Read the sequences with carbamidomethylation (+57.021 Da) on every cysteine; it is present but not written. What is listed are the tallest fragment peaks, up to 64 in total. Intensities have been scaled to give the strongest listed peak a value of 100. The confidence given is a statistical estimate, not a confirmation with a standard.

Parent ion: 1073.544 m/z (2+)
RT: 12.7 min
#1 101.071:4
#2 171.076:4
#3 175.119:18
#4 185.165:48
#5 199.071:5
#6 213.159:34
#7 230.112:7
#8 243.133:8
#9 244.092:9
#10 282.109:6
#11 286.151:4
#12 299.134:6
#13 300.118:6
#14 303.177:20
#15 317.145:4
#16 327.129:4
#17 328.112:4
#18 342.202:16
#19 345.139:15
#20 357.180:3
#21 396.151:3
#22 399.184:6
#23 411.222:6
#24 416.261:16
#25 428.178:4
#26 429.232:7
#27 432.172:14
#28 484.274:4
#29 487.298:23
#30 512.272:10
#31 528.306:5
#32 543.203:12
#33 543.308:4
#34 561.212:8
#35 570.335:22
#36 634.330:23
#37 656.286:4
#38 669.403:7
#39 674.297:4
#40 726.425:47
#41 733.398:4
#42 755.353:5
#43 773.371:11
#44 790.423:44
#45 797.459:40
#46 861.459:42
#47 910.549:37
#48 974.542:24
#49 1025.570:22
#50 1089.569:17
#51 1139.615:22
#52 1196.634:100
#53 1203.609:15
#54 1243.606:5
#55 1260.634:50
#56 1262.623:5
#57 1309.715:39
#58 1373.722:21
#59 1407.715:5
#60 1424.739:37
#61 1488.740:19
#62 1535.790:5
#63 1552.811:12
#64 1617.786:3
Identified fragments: 175.119 (y(1) +R), 303.177 (y(2) +Q), 416.261 (y(3) +L), 487.298 (y(4) +A), 634.330 (y(5) +M(+15.99)), 733.398 (y(6) +V), 790.423 (y(7) +G), 861.459 (y(8) +A), 974.542 (y(9) +L), 1089.569 (y(10) +D), 1203.609 (y(11) +N), 1260.634 (y(12) +G), 1373.722 (y(13) +L), 1488.740 (y(14) +D), 213.159 (b(2) +VI), 342.202 (b(3) +E), 429.232 (b(4) +S), 773.371 (b(7) +TQD), 286.151 (y(2)-NH3), 570.335 (y(5)-CH4SO), 669.403 (y(6)-CH4SO), 726.425 (y(7)-CH4SO), 797.459 (y(8)-CH4SO), 910.549 (y(9)-CH4SO), 1025.570 (y(10)-CH4SO), 1139.615 (y(11)-CH4SO), 1196.634 (y(12)-CH4SO), 1243.606 (y(12)-NH3), 1309.715 (y(13)-CH4SO), 1424.739 (y(14)-CH4SO), 1552.811 (y(15)-CH4SO), 411.222 (b(4)-H2O), 512.272 (b(5)-H2O), 755.353 (b(7)-H2O), 185.165 (a(2)), 230.112 (int TQ), 243.133 (int IE), 244.092 (int QD), 299.134 (int STQ-H2O), 317.145 (int STQ), 327.129 (int TQD-H2O), 345.139 (int TQD), 432.172 (int STQD), 101.071 (imm. Q)
Possible identities:
1. VIESTQDLGNDLAGVM(+15.99)ALQR, probability 0.99
Modified residues: oxidation on M16
Formula: C89H152N26O33S
Share of listed intensity explained: 90%
Bond coverage: 17 of 19
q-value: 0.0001
Observed mass: 2145.073 Da
Residues the ladder does not order: V1-I2, T5-Q6

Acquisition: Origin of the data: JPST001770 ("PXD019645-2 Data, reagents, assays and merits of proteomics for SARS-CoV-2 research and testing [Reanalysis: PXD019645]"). Protease for the digest: trypsin. Mass spectrometer: Orbitrap Fusion Lumos.